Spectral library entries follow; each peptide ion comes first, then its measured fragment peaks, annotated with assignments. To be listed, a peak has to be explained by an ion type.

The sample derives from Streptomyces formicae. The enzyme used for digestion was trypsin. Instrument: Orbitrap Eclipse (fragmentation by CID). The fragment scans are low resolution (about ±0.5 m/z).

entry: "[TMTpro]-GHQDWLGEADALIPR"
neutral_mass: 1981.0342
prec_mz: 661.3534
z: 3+
data:
  - [272.18, 32, "y2"]
  - [314.16, 8, "b3^2"]
  - [371.63, 50, "b4^2"]
  - [385.27, 24, "y3"]
  - [386.22, 7, "y3 isotope"]
  - [442.64, 17, "y8^2"]
  - [464.74, 100, "b5^2"]
  - [498.33, 15, "y4"]
  - [499.28, 19, "b2"]
  - [521.21, 90, "b6^2"]
  - [549.76, 32, "b7^2"]
  - [569.34, 29, "y5"]
  - [614.77, 58, "b8^2"]
  - [650.15, 78, "b9^2"]
  - [684.31, 18, "y6"]
  - [707.78, 35, "b10^2"]
  - [742.25, 11, "y13^2 or b4"]
  - [743.26, 41, "b11^2"]
  - [755.49, 33, "y7"]
  - [756.44, 20, "y7 isotope"]
  - [799.86, 63, "b12^2"]
  - [856.36, 43, "b13^2"]
  - [884.55, 14, "y8"]
  - [941.52, 95, "y9"]
  - [1054.58, 26, "y10"]
  - [1240.62, 7, "y11"]
Confidence in the match: 99%

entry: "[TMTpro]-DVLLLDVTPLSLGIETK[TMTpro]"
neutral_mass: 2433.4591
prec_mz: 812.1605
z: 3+
data:
  - [451.36, 75, "y1"]
  - [452.22, 12, "y1 isotope"]
  - [552.36, 71, "y2"]
  - [553.42, 28, "y2 isotope"]
  - [587.36, 39, "b8^2"]
  - [626.91, 17, "b9-18^2"]
  - [631.36, 21, "y9^2"]
  - [681.50, 85, "y3"]
  - [692.47, 10, "b10^2"]
  - [726.90, 20, "b11-18^2"]
  - [776.46, 18, "y4-18"]
  - [794.51, 100, "y4"]
  - [795.45, 33, "y4 isotope"]
  - [820.97, 22, "b13^2"]
  - [833.47, 12, "y5-18"]
  - [851.46, 63, "y5"]
  - [858.61, 22, "b5"]
  - [877.99, 92, "b14^2"]
  - [942.10, 13, "b15^2"]
  - [946.66, 9, "y6-18"]
  - [958.93, 18, "y15^2"]
  - [973.71, 10, "b6"]
  - [993.06, 65, "b16^2"]
  - [1072.71, 36, "b7"]
  - [1073.75, 27, "b7 isotope"]
  - [1173.71, 73, "b8"]
  - [1261.77, 21, "y9"]
  - [1262.72, 17, "y9 isotope"]
Confidence in the match: 99%

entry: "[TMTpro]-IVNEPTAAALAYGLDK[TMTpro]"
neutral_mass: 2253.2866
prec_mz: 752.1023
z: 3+
data:
  - [418.28, 2, "b1"]
  - [450.22, 6, "y5^2"]
  - [451.29, 25, "y1"]
  - [452.22, 2, "y1 isotope"]
  - [548.35, 6, "y2-18"]
  - [550.84, 13, "b8^2"]
  - [566.33, 55, "y2"]
  - [567.30, 8, "y2 isotope"]
  - [586.43, 45, "b9^2"]
  - [631.49, 2, "b3"]
  - [642.88, 54, "b10^2"]
  - [661.40, 3, "y3-18"]
  - [662.28, 1, "y3-18 isotope"]
  - [678.35, 100, "b11^2"]
  - [679.44, 25, "y3"]
  - [680.40, 3, "y3 isotope"]
  - [718.45, 6, "y4-18"]
  - [736.47, 47, "y4"]
  - [737.46, 11, "y4 isotope"]
  - [759.87, 15, "b12^2"]
  - [760.41, 11, "b4"]
  - [788.48, 64, "b13^2"]
  - [844.96, 39, "b14^2"]
  - [881.47, 4, "y5-18"]
  - [899.44, 24, "y5"]
  - [900.47, 6, "y5 isotope"]
  - [902.46, 4, "b15^2"]
  - [970.52, 6, "y6"]
  - [971.43, 3, "y6 isotope"]
  - [1100.64, 2, "b8"]
  - [1171.63, 4, "b9"]
  - [1172.60, 1, "b9 isotope"]
  - [1284.67, 5, "b10"]
  - [1285.76, 2, "b10 isotope"]
  - [1355.70, 3, "b11"]
  - [1356.82, 2, "b11 isotope"]
Confidence in the match: 99%

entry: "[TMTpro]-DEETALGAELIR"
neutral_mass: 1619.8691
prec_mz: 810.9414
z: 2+
data:
  - [420.23, 45, "b1"]
  - [530.17, 11, "y4"]
  - [549.28, 26, "b2"]
  - [658.38, 30, "y6"]
  - [678.28, 28, "b3"]
  - [771.51, 26, "y7"]
  - [779.29, 24, "b4"]
  - [801.94, 70, "precursor-18^2"]
  - [832.41, 13, "b5-18"]
  - [842.46, 29, "y8"]
  - [850.40, 34, "b5"]
  - [925.54, 9, "y9-18"]
  - [943.55, 56, "y9"]
  - [945.38, 43, "b6-18"]
  - [963.49, 50, "b6"]
  - [1020.52, 24, "b7"]
  - [1072.56, 27, "y10"]
  - [1091.51, 12, "b8"]
  - [1201.63, 100, "y11"]
  - [1220.60, 53, "b9"]
  - [1333.62, 13, "b10"]
  - [1334.65, 8, "b10 isotope"]
  - [1446.76, 43, "b11"]
Confidence in the match: 99%

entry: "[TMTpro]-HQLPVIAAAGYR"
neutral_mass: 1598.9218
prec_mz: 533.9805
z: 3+
data:
  - [175.08, 4, "y1"]
  - [285.58, 47, "b2^2"]
  - [342.17, 73, "b3^2"]
  - [395.16, 8, "y3"]
  - [396.18, 2, "y3 isotope"]
  - [440.27, 28, "b5^2"]
  - [442.20, 16, "b1"]
  - [459.21, 100, "y9^2"]
  - [466.33, 11, "y4"]
  - [496.88, 28, "b6^2"]
  - [516.27, 33, "y10^2"]
  - [567.84, 13, "b8^2"]
  - [570.36, 5, "b2"]
  - [603.38, 12, "b9^2"]
  - [608.32, 17, "y6"]
  - [683.45, 65, "b3"]
  - [684.41, 13, "b3 isotope"]
  - [721.39, 16, "y7"]
  - [722.28, 5, "y7 isotope"]
  - [820.55, 4, "y8"]
  - [917.57, 58, "y9"]
  - [918.55, 18, "y9 isotope"]
Confidence in the match: 99%

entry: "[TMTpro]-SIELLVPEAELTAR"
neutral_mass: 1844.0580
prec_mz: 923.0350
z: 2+
data:
  - [392.22, 12, "b1"]
  - [460.23, 9, "y4"]
  - [477.32, 2, "a2"]
  - [505.31, 8, "b2"]
  - [634.36, 28, "b3"]
  - [635.35, 2, "b3 isotope"]
  - [660.34, 14, "y6"]
  - [661.38, 4, "y6 isotope"]
  - [719.53, 5, "a4"]
  - [747.49, 29, "b4"]
  - [748.44, 3, "b4 isotope"]
  - [832.54, 4, "a5"]
  - [860.54, 56, "b5"]
  - [861.42, 10, "b5 isotope"]
  - [886.48, 100, "y8"]
  - [887.54, 27, "y8 isotope"]
  - [914.00, 6, "precursor-18^2"]
  - [959.58, 84, "b6"]
  - [960.52, 11, "b6 isotope"]
  - [967.47, 2, "y9-18"]
  - [985.47, 33, "y9"]
  - [1098.57, 25, "y10"]
  - [1185.73, 8, "b8"]
  - [1186.61, 2, "b8 isotope"]
  - [1211.68, 25, "y11"]
  - [1212.59, 9, "y11 isotope"]
  - [1322.64, 2, "y12-18"]
  - [1340.75, 28, "y12"]
  - [1341.72, 5, "y12 isotope"]
  - [1385.74, 7, "b10"]
  - [1453.79, 20, "y13"]
  - [1454.76, 5, "y13 isotope"]
  - [1498.86, 2, "b11"]
  - [1670.97, 2, "b13"]
  - [1671.81, 2, "b13 isotope"]
Confidence in the match: 99%